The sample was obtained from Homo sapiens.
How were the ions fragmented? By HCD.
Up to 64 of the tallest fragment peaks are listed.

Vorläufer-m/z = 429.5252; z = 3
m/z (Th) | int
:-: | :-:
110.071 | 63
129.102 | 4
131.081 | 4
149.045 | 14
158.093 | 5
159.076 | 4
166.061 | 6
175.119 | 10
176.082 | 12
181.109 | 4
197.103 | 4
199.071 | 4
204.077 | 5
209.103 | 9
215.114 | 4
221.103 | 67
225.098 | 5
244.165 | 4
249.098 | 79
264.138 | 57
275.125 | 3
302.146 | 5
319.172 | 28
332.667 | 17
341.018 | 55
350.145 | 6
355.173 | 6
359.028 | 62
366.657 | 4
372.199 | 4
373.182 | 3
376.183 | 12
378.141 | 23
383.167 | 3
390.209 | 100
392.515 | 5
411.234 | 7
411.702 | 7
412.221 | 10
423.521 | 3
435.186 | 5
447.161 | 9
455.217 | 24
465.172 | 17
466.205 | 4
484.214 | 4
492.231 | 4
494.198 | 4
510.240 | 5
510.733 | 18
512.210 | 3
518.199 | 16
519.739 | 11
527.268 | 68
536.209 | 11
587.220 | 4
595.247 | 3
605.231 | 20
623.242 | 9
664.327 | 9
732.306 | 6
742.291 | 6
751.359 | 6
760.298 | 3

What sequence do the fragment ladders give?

The precursor appears at m/z 429.5252 with charge 3+; its neutral mass is 1285.554 Da.

Take water plus a proton (19.018) as the start and read the y series from the C-terminus:
y1 175.119: +156.101 = R
y3 319.172: +144.053 = a mass that would fit G + S
y4 390.209: +71.037 = A
y5 527.268: +137.059 = H
y6 664.327: +137.059 = H
y7 751.359: +87.032 = S
What remains between the final y ion and the whole peptide (MH+)? 535.20 = an unread stretch

b series (read from the N-terminus; start 1.007, a proton):
b2 249.098: +248.091 = a mass that would fit M(+15.99) + T
b3 378.141: +129.043 = E
b4 465.172: +87.031 = S
b5 536.209: +71.037 = A
b6 623.242: +87.033 = S
b7 760.298: +137.056 = H

Partial sequence: <gap 248.091>ESASHHA<gap 144.053>R.

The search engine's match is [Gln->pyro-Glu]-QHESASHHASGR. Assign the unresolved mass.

248.091 = [Gln->pyro-Glu]-QH (calculated 248.091)
144.053 = SG (calculated 144.053)
Calculated mass 1285.555 Da; observed 1285.554 Da.

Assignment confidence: very strong
Assigned peaks: H immonium (110.071), internal SA-CO (131.081), y1-NH3+ (158.093), internal SA (159.076), y1+ (175.119), internal HA-CO (181.109), internal SH-CO (197.103), internal HA (209.103), y2-NH3+ (215.114), a2+ (221.103), internal SH (225.098), b2+ (249.098), y5++ (264.138), internal HH (275.125), y3-NH3+ (302.146), y3+ (319.172), y6++ (332.667), a3+ (350.145), y4-H2O+ (372.199), y4-NH3+ (373.182), y7++ (376.183), b3+ (378.141), internal SASH (383.167), y4+ (390.209), y11+++ (392.515), y8++ (411.702), p-H2O+++ (423.521), b4-H2O+ (447.161), y9++ (455.217), b4+ (465.172), y5-NH3+ (510.240), y10-H2O++ (510.733), b5-H2O+ (518.199), y10++ (519.739), y5+ (527.268), b5+ (536.209), a6+ (595.247), b6-H2O+ (605.231), b6+ (623.242), y6+ (664.327), a7+ (732.306), b7-H2O+ (742.291), y7+ (751.359), b7+ (760.298)